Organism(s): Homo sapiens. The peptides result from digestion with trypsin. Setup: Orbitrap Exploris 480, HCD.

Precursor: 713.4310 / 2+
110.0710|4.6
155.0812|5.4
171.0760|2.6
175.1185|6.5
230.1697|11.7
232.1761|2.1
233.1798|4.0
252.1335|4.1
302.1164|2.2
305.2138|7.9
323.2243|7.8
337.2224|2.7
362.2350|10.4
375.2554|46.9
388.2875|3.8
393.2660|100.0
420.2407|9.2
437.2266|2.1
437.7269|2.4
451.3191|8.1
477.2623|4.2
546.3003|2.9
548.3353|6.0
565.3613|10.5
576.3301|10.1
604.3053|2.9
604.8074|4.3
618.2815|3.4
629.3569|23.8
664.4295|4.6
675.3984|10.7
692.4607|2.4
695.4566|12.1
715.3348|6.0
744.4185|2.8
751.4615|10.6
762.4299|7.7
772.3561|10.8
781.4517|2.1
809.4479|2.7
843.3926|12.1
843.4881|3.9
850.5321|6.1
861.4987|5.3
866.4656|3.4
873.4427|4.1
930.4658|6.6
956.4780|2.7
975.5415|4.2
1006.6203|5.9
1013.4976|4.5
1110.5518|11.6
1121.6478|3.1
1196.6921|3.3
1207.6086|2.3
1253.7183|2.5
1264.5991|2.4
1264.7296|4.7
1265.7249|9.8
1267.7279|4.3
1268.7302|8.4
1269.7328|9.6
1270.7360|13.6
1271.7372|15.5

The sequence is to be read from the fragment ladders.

The precursor sits at m/z 713.4310 with charge 2+, so the neutral mass is 1424.847 Da.

y ions read from the C-terminal end; the starting point is water plus a proton (19.018):
y1 451.3191: +432.3013 = K(+304.21)
y2 565.3613: +114.0422 = N
y3 664.4295: +99.0682 = V
y4 751.4615: +87.0320 = S
y5 850.5321: +99.0706 = V
y ion 1006.6203: +156.0882 = a gap (could be R, or G + V, in either order)
Final y -> MH+: 419.23 = D with the terminal +304.21

The b-ion series, read from the N-terminus, with a start of 1.007 (one proton):
b1 420.2407: +419.2334 = D with the terminal +304.21
b2 477.2623: +57.0216 = G
b3 576.3301: +99.0678 = V
b4 675.3984: +99.0683 = V
b5 762.4299: +87.0315 = S
b6 861.4987: +99.0688 = V
b7 975.5415: +114.0428 = N
Last b ion to whole peptide (MH+, less water): 432.30 = K(+304.21)

Result: [TMTpro]-DGVVSVNK[TMTpro], 1424.848 Da (calculated).

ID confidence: secure, 99%
Ions assigned:
mz,ion
305.2138,cleaved tag
420.2407,b1
451.3191,y1
477.2623,b2
548.3353,a3
565.3613,y2
576.3301,b3
664.4295,y3
675.3984,b4
744.4185,b5-H2O
751.4615,y4
762.4299,b5
843.4881,b6-H2O
850.5321,y5
861.4987,b6
975.5415,b7
1006.6203,y7